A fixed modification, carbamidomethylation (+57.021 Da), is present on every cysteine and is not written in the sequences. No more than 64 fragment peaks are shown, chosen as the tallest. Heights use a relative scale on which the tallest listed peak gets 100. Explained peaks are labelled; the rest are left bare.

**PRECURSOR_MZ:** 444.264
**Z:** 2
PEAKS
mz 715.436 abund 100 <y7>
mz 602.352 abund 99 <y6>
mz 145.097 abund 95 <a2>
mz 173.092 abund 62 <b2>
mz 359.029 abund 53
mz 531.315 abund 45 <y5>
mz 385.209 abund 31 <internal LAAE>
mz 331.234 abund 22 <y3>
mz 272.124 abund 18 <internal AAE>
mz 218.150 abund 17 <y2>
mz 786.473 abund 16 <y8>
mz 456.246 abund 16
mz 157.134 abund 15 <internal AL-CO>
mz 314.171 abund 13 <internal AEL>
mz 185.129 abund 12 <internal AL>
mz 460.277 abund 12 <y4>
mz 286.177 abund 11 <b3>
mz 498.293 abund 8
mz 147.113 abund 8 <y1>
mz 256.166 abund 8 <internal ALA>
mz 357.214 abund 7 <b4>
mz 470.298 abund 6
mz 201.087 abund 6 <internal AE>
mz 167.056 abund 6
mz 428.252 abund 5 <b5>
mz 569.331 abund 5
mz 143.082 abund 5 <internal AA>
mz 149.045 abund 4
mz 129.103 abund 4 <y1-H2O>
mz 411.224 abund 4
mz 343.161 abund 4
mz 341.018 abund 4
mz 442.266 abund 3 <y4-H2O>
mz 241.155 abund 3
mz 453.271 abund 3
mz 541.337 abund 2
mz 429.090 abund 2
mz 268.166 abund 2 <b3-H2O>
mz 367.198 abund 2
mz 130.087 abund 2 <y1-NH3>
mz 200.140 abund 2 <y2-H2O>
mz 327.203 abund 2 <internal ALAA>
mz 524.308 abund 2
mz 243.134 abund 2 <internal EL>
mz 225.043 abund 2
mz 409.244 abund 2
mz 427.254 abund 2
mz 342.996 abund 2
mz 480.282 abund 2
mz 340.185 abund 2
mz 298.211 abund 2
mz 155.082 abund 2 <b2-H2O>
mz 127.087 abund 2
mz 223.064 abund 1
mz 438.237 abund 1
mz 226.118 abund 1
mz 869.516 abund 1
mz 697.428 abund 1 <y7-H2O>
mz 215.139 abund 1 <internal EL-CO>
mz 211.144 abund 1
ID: TALAAELAK, 99%
Mods: none
Intensity explained: 81%
Neutral mass: 886.513 Da

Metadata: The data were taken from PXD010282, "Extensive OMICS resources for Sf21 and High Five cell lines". The study's record names Spodoptera frugiperda and Trichoplusia ni. Conditions of this sample: strain: High Five; material: cells; extract: tryptic peptides, high pH reversed-phase prefractionated; method: MaxQuant Andromeda peak list, HCD FTMS. Proteolysis: trypsin. Processing: isotope clusters collapsed and converted to charge 1; other peaks left as measured.